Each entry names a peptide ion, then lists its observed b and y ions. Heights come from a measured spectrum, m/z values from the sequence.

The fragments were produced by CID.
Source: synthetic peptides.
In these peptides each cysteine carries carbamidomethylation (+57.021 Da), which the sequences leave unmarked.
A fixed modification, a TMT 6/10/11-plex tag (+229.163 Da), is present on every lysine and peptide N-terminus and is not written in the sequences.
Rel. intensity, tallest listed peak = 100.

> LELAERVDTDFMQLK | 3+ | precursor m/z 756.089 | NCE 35
343.254, 4 "b1"
376.276, 12 "y1"
471.285, 6 "b6++"
472.297, 9 "b2"
489.360, 10 "y2"
520.819, 3 "b7++"
578.332, 38 "b8++"
585.381, 5 "b3"
617.418, 9 "y3"
628.856, 3 "b9++"
656.418, 7 "b4"
686.370, 100 "b10++"
741.403, 14 "y10++"
748.459, 4 "y4"
759.904, 5 "b11++"
785.461, 8 "b5"
825.424, 9 "b12++"
841.443, 4 "y12++"
889.453, 18 "b13++"
895.527, 43 "y5"
897.985, 11 "y13++"
945.995, 9 "b14++"
962.506, 11 "y14++"
1010.554, 5 "y6"
1111.602, 18 "y7"
1155.657, 2 "b8"
1226.629, 2 "y8"
1325.697, 2 "y9"
1371.732, 2 "b10"

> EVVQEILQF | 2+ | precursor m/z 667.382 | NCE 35
294.145, 20 "y2"
407.229, 20 "y3"
458.281, 2 "b2"
520.313, 8 "y4"
557.350, 10 "b3"
649.356, 6 "y5"
685.408, 10 "b4"
777.414, 4 "y6"
814.451, 40 "b5"
927.535, 100 "b6"
1040.619, 66 "b7"

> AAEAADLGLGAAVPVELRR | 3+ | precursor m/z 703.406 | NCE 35
222.656, 2 "y3++"
301.207, 4 "b1"
372.244, 3 "b2"
385.238, 16 "y6++"
434.772, 5 "y7++"
444.304, 6 "y3"
470.290, 3 "y8++"
501.287, 9 "b3"
505.809, 4 "y9++"
534.320, 6 "y10++"
572.324, 9 "b4"
573.347, 3 "y4"
590.862, 5 "y11++"
619.372, 6 "y12++"
643.361, 7 "b5"
672.415, 3 "y5"
675.914, 100 "y13++"
733.428, 3 "y14++"
758.388, 72 "b6"
769.468, 36 "y6"
804.465, 9 "y16++"
868.536, 7 "y7"
871.472, 9 "b7"
904.505, 11 "y18++"
928.494, 25 "b8"
939.573, 8 "y8"
967.549, 23 "b18++"
1010.611, 2 "y9"
1041.578, 4 "b9"
1067.632, 4 "y10"
1098.599, 2 "b10"
1169.636, 3 "b11"
1240.673, 4 "b12"
1339.742, 4 "b13"
1664.906, 1 "b16"

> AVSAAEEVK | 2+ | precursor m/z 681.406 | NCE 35
301.207, 68 "b1"
376.276, 82 "y1"
400.276, 69 "b2"
402.737, 1 "y5++"
475.344, 94 "y2"
487.308, 46 "b3"
531.306, 3 "y8++"
558.345, 51 "b4"
604.387, 70 "y3"
629.382, 45 "b5"
733.429, 39 "y4"
758.425, 58 "b6"
804.466, 57 "y5"
875.504, 36 "y6"
887.467, 81 "b7"
962.536, 100 "y7"
986.536, 52 "b8"
1061.604, 55 "y8"

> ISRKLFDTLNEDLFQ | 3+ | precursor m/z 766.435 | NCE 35
294.145, 4 "y2"
472.326, 1 "b4++"
586.387, 1 "b3"
602.403, 3 "b6++"
651.298, 4 "y5"
659.916, 56 "b7++"
710.440, 13 "b8++"
824.003, 4 "b10++"
888.525, 10 "b11++"
946.038, 83 "b12++"
979.473, 1 "y8"
1002.580, 100 "b13++"
1076.114, 66 "b14++"
1318.825, 1 "b7"

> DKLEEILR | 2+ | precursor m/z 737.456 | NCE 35
288.203, 1 "y2"
345.197, 6 "b1"
401.287, 12 "y3"
472.794, 5 "b4++"
530.330, 20 "y4"
537.316, 15 "b5++"
565.361, 100 "y7++"
593.858, 18 "b6++"
650.400, 23 "b7++"
659.372, 23 "y5"
702.455, 3 "b2"
772.456, 3 "y6"
815.539, 3 "b3"
944.582, 17 "b4"
1073.624, 16 "b5"
1129.714, 8 "y7"
1186.708, 7 "b6"
1299.792, 15 "b7"

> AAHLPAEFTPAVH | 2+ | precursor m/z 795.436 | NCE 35
255.145, 4 "y2"
301.207, 3 "b1"
372.244, 5 "b2"
395.742, 2 "b6++"
423.235, 35 "y4"
460.264, 4 "b7++"
509.303, 25 "b3"
524.283, 8 "y5"
533.798, 15 "b8++"
541.287, 7 "y10++"
584.322, 27 "b9++"
609.817, 1 "y11++"
622.387, 100 "b4"
632.848, 8 "b10++"
668.367, 88 "b11++"
671.351, 5 "y6"
717.901, 57 "b12++"
719.440, 7 "b5"
919.520, 14 "b7"
968.484, 33 "y9"
1066.588, 14 "b8"
1081.568, 6 "y10"
1167.636, 35 "b9"
1218.627, 3 "y11"
1289.664, 3 "y12"
1335.726, 8 "b11"
1434.794, 41 "b12"

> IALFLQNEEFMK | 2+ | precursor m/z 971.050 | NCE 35
343.254, 43 "b1"
376.276, 35 "y1"
414.291, 79 "b2"
507.316, 26 "y2"
527.375, 87 "b3"
654.385, 49 "y3"
674.444, 100 "b4"
764.408, 2 "y10++"
783.427, 43 "y4"
787.528, 73 "b5"
799.926, 2 "y11++"
912.470, 30 "y5"
915.586, 58 "b6"
1026.513, 66 "y6"
1029.629, 22 "b7"
1154.571, 56 "y7"
1158.672, 32 "b8"
1267.655, 87 "y8"
1287.715, 36 "b9"
1414.724, 94 "y9"
1434.783, 26 "b10"
1527.808, 38 "y10"
1565.823, 28 "b11"
1598.845, 67 "y11"

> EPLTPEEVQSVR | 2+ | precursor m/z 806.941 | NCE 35
359.213, 56 "b1"
361.219, 2 "y3"
456.266, 4 "b2"
472.246, 2 "y8++"
489.278, 2 "y4"
522.770, 1 "y9++"
569.350, 11 "b3"
588.346, 19 "y5"
627.838, 2 "y11++"
670.397, 32 "b4"
717.389, 13 "y6"
846.432, 1 "y7"
896.493, 9 "b6"
943.484, 38 "y8"
1025.535, 14 "b7"
1044.532, 12 "y9"
1124.604, 6 "b8"
1157.616, 3 "y10"
1252.662, 4 "b9"
1254.669, 100 "y11"
1339.694, 2 "b10"
1438.763, 3 "b11"

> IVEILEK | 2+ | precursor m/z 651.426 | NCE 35
343.254, 63 "b1"
376.276, 53 "y1"
442.323, 39 "b2"
505.318, 43 "y2"
571.365, 78 "b3"
618.402, 64 "y3"
684.449, 42 "b4"
731.486, 53 "y4"
797.533, 34 "b5"
860.529, 51 "y5"
926.576, 39 "b6"
959.597, 100 "y6"